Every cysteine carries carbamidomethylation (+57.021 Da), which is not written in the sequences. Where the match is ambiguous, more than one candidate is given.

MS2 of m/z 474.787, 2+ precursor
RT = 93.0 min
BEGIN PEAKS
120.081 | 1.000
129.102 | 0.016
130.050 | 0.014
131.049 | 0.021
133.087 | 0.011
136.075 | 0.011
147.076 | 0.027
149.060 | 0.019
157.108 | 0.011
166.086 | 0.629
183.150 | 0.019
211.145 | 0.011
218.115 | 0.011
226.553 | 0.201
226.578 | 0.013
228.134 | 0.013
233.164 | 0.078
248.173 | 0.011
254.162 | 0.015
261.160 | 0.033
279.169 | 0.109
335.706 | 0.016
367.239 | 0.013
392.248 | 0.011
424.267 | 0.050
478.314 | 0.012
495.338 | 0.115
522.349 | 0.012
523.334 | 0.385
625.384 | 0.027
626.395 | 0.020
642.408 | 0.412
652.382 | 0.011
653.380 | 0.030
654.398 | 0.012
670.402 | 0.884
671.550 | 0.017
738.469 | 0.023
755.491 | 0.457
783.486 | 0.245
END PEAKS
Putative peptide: RPLGVFLF [99%]
PTMs: none
Chemical formula: C48H73N11O9
Theoretical neutral mass: 947.5593 Da
Matched intensity: 88%
Bonds covered: 5 of 7
Protein's organism: Fervidobacterium changbaicum
Precursor neutral mass: 947.559 Da
Specificity: one end was not made by the enzyme
Order taken from the database: R1-P2, L3-G4
Annotated peaks:
BEGIN PEAKS
120.081 | 1.000 immonium F
129.102 | 0.016 unassigned
130.050 | 0.014 unassigned
131.049 | 0.021 unassigned
133.087 | 0.011 unassigned
136.075 | 0.011 unassigned
147.076 | 0.027 unassigned
149.060 | 0.019 unassigned
157.108 | 0.011 unassigned
166.086 | 0.629 y1+
183.150 | 0.019 internal PL-CO
211.145 | 0.011 internal PL
218.115 | 0.011 unassigned
226.553 | 0.201 unassigned
226.578 | 0.013 unassigned
228.134 | 0.013 unassigned
233.164 | 0.078 unassigned
248.173 | 0.011 unassigned
254.162 | 0.015 b2+
261.160 | 0.033 y2-H2O+
279.169 | 0.109 y2+
335.706 | 0.016 b6++
367.239 | 0.013 unassigned
392.248 | 0.011 b7++
424.267 | 0.050 b4+
478.314 | 0.012 unassigned
495.338 | 0.115 a5+
522.349 | 0.012 unassigned
523.334 | 0.385 b5+
625.384 | 0.027 unassigned
626.395 | 0.020 unassigned
642.408 | 0.412 a6+
652.382 | 0.011 unassigned
653.380 | 0.030 b6-NH3+
654.398 | 0.012 unassigned
670.402 | 0.884 b6+
671.550 | 0.017 unassigned
738.469 | 0.023 unassigned
755.491 | 0.457 a7+
783.486 | 0.245 b7+
END PEAKS

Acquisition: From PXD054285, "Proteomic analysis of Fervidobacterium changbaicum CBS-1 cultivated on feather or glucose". The biological source of the sample is Fervidobacterium changbaicum. Conditions of this sample: strain: CBS-1; genome: CP026721. Peptides were generated by digestion with trypsin. The data come from Orbitrap Exploris 480.